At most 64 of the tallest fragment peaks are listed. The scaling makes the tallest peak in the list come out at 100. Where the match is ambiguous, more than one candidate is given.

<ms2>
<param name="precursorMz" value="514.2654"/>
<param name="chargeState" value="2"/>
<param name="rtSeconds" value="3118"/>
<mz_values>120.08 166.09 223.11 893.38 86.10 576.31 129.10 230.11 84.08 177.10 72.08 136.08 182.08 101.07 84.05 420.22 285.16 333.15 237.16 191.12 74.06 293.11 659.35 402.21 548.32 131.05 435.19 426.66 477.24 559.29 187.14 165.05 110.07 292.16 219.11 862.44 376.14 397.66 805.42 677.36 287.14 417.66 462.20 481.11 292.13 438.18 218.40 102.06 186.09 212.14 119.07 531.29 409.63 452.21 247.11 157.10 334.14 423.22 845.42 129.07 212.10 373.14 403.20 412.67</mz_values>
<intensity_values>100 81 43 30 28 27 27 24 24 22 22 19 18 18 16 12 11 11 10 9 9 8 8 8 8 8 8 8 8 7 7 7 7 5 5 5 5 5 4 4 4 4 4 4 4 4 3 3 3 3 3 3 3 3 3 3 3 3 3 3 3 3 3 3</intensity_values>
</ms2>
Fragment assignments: {"y1+ +F": 166.09, "y2+ +G": 223.11, "y4+ +TQ": 452.21, "b2+ +KY": 292.16, "b3+ +Q": 420.22, "b4+ +G": 477.24, "b5+ +V": 576.31, "b6+ +T": 677.36, "b7+ +Q": 805.42, "b8+ +G": 862.44, "y3-H2O+": 333.15, "y3-NH3+": 334.14, "y4-NH3+": 435.19, "b3-H2O+": 402.21, "b5-NH3+": 559.29, "b6-H2O+": 659.35, "b8-NH3+": 845.42, "a5+": 548.32, "int GV-CO": 129.10, "int GV": 157.10, "int QG": 186.09, "int TQ-H2O": 212.10, "int TQ": 230.11, "int QGV": 285.16, "int TQG": 287.14, "int YQ": 292.13, "imm(V)": 72.08, "imm(T)": 74.06, "imm(Q-NH3)": 84.05, "imm(K-NH3)": 84.08, "imm(Q)": 101.07, "imm(F)": 120.08, "imm(Y)": 136.08}
Call: KYQGVTQGF (99%)
Molecular formula: C47H70N12O14
Calculated monoisotopic mass: 1026.5134 Da
Mass error: +2.7 ppm
Matched intensity: 70%
Backbone bonds with an ion: 7 of 8
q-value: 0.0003
Protein match: WD repeat-containing protein 26 (WDR26, Q9H7D7)
Taxon: Homo sapiens
Residues the ladder does not order: K1-Y2

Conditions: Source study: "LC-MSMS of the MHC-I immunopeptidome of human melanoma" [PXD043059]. Material from Homo sapiens was analysed. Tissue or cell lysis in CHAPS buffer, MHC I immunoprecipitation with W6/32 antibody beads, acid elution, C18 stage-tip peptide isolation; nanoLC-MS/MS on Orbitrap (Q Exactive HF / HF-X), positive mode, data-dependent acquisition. Recorded for this sample: extract: MHC class I immunoprecipitated peptides. Digestion protocol: none (no protease).